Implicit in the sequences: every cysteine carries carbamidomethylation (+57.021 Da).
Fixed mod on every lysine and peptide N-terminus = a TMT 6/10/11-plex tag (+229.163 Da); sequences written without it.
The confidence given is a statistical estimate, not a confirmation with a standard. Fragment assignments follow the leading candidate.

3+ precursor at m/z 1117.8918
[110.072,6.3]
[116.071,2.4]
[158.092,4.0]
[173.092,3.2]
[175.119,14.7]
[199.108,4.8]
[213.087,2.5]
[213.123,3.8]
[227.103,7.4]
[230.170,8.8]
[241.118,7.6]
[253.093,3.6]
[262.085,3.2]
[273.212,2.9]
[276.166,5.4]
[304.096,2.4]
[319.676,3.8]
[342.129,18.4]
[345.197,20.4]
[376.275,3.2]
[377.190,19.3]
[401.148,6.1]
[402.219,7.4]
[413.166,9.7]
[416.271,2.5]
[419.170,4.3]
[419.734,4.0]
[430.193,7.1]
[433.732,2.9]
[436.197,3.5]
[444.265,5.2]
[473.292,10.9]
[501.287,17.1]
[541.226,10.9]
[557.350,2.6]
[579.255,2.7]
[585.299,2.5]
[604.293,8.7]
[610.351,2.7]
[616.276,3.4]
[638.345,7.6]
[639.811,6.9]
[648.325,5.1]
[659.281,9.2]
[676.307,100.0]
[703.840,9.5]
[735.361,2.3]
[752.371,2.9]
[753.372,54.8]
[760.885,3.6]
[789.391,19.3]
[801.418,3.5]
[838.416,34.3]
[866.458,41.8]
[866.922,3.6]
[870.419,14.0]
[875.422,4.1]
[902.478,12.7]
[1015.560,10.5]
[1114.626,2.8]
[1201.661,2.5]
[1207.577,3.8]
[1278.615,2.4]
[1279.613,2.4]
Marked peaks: {"y1": 175.119, "y2": 276.166, "y3": 436.197, "y4": 579.255, "y5": 676.307, "y6": 789.391, "y7": 902.478, "y8": 1015.560, "y9": 1114.626, "y10": 1201.661, "b1": 345.197, "b2": 402.219, "b3": 501.287, "b4": 638.345, "b4++": 319.676, "b5": 753.372, "b5++": 377.190, "b6": 866.458, "b6++": 433.732, "b9": 1207.577, "b9++": 604.293, "b10": 1278.615, "b10++": 639.811, "b11++": 703.840, "b14++": 875.422, "y1-NH3": 158.092, "y3-NH3": 419.170, "y5-NH3": 659.281, "b5-H2O": 735.361, "b14-NH3++": 866.922, "a3": 473.292, "a4": 610.351, "internal-TA": 173.092, "internal-PE-CO": 199.108, "internal-PE[+14.0157]-CO": 213.123, "internal-PE": 227.103, "internal-PE[+14.0157]": 241.118, "internal-HD": 253.093, "internal-CT": 262.085, "internal-E[+14.0157]C": 304.096, "internal-PED": 342.129, "internal-PE[+14.0157]C": 401.148, "internal-PEDA": 413.166, "internal-PEDAQ": 541.226, "imm. H": 110.072, "whole tag": 230.170, "b10 M+1": 1279.613}
Candidate: DGVHDIPEDAQLETAENSSVIIIPE[+14.0157]CTR
Match confidence: 90%
Modifications: methylation on E25
Intensity explained: 84%
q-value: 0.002
Organism: Mus musculus
Neutral mass: 3350.654 Da
Order not fixed by the main ion series: P7-D9, L12-T14, A15-S18

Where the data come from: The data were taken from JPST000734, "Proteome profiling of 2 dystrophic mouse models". The biological source of the sample is Mus musculus. The sample: strain: C57BL/6 background; material: tibialis anterior muscle; health: mixed: healthy and Duchenne muscular dystrophy models; time: 16 weeks of age; multiplexed genotypes: wild type, mdx, mdx52 (3 mice each); fraction: IEF fraction 11. The sample was digested using trypsin. Data were collected with HCD fragmentation on Q Exactive.